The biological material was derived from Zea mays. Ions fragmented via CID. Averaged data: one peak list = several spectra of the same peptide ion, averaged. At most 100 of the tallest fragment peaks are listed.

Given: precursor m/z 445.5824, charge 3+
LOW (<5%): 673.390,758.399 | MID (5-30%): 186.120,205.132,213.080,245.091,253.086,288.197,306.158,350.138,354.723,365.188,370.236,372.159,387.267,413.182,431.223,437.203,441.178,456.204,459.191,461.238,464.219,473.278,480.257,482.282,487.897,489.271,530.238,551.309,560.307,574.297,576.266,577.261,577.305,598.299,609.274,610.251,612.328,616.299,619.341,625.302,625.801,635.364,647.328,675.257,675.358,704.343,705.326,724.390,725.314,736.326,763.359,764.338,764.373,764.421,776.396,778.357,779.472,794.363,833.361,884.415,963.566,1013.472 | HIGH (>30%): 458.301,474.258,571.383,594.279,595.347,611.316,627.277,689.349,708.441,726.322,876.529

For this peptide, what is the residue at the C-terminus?
Arginine [R].

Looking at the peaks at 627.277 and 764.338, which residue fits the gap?
It works out to 137.061, which fits histidine (H) (residue mass 137.059).

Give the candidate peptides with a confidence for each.
YAHSPAHLAVLR
Est. probability: 0.99

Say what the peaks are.
- y_2, 288.197
- y_6++, 354.723
- y_3-NH3, 370.236
- b_3, 372.159
- y_3, 387.267
- b_4-H2O, 441.178
- y_4, 458.301
- b_4, 459.191
- y_9-H2O++, 473.278
- y_9++, 482.282
- y_5, 571.383
- b_6-H2O, 609.274
- b_6, 627.277
- y_6, 708.441
- b_7, 764.338
- y_7, 779.472
- y_8, 876.529
- y_9, 963.566

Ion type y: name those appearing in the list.
y2, y3, y4, y5, y6, y7, y8 and y9.